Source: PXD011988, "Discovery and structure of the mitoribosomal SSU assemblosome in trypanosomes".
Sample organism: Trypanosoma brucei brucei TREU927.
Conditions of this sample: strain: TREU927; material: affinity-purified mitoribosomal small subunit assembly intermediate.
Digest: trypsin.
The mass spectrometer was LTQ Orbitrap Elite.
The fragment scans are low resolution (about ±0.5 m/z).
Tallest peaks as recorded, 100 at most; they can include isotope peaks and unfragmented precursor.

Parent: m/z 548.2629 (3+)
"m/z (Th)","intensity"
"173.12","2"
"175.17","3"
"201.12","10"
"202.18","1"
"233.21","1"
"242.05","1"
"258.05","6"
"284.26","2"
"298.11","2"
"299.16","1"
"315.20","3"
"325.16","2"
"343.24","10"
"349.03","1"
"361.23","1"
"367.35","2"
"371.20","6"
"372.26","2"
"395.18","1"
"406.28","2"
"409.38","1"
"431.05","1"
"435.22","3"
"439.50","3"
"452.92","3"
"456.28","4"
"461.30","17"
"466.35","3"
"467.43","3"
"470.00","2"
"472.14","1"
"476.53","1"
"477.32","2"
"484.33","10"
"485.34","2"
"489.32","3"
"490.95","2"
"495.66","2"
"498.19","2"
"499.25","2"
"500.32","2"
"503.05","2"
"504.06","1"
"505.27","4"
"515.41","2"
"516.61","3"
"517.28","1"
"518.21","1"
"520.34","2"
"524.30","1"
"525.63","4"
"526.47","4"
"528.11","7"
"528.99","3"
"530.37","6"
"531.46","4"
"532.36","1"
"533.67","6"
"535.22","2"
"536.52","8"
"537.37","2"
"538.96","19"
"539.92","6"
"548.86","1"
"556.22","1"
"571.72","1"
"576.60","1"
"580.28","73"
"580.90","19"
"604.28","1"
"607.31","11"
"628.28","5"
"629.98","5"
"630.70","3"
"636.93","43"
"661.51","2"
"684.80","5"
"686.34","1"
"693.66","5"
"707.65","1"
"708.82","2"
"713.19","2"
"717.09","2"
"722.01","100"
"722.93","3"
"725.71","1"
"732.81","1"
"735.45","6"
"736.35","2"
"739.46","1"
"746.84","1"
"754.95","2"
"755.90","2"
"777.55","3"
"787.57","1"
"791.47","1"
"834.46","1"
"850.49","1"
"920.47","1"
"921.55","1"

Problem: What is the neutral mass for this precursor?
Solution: Neutral mass: 1641.767 Da; formula: (m/z − 1.00728) × 3.

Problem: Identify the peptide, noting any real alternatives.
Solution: AEGLLPEDYVHEDR
Estimated probability: 0.99

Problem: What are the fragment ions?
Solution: 173.12 -> a2 | 175.17 -> y1 | 201.12 -> b2 | 258.05 -> b3 | 343.24 -> a4 | 371.20 -> b4 | 372.26 -> b4 isotope | 466.35 -> b5-H2O | 484.33 -> b5 | 485.34 -> b5 isotope | 580.28 -> y9^2+ | 636.93 -> y10^2+ | 722.01 -> y12^2+

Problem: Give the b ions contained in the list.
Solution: b2, b3, b4 and b5.

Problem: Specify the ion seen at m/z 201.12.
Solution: The identity of the m/z 201.12 peak is b2: the first 2 residues (AE), charge 1+.

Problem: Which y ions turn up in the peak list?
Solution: y1, y9, y10 and y12.

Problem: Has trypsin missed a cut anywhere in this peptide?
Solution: Count: 0.